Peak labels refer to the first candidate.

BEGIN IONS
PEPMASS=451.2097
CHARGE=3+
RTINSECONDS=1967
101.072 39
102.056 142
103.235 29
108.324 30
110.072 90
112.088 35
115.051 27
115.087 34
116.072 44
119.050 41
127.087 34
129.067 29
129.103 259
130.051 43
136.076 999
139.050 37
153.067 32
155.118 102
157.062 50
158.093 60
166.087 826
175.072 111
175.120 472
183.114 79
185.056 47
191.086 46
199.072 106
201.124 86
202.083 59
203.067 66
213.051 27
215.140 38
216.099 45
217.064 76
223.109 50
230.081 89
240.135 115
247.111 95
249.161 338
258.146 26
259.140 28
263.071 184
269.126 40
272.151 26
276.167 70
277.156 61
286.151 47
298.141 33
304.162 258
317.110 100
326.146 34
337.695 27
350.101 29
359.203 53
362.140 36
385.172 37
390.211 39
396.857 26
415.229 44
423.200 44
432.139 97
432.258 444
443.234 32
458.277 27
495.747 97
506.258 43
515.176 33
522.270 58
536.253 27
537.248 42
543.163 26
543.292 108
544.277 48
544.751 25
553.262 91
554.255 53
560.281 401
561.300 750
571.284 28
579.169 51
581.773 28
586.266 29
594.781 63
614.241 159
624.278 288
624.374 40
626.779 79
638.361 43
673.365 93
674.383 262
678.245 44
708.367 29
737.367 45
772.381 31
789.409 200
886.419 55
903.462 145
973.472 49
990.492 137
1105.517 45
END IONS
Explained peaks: 561.300 is y4 | 175.120 is y1 | 432.258 is y3 | 674.383 is y5 | 304.162 is y2 | 789.409 is y6 | 614.241 is b6-CH4SO | 903.462 is y7 | 102.056 is imm E | 990.492 is y8 | 543.292 is y4-H2O | 317.110 is internal DSN | 432.139 is internal DSND | 495.747 is y8^2 | 247.111 is b2 | 553.262 is y9^2 | 183.114 is b2-CH4SO | 626.779 is y10^2 | 594.781 is y10-CH4SO^2 | 158.093 is y1-NH3 | 886.419 is y7-NH3 | 973.472 is y8-NH3 | 544.277 is y4-NH3 | 286.151 is y2-H2O | 1105.517 is y9 | 678.245 is b6 | 415.229 is y3-NH3 | 385.172 is b4-CH4SO | 362.140 is b3 | 112.088 is imm R-NH3 | 298.141 is b3-CH4SO | 772.381 is y6-NH3 | 350.101 is internal M(+15.99)DS | 337.695 is y5^2 | 272.151 is y4-H2O^2 | 544.751 is y9-NH3^2
Peptide: VM(+15.99)DSNDIEKER, probability 0.99
PTMs: oxidation on M2
Monoisotopic mass: 1350.6085 Da
Precursor error: -0.9 ppm
Bond coverage: 10 of 10
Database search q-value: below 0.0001
Taxon: Bordetella bronchiseptica
Measured neutral mass: 1350.607 Da
Order not shown by the fragments: none

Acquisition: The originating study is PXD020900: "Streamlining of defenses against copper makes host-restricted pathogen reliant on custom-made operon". In terms of species, the sample is from Bordetella bronchiseptica. Sample details: material: cells; medium: Stainer-Scholte medium. Digestion of the proteins employed trypsin. Acquisition instrument: Q Exactive.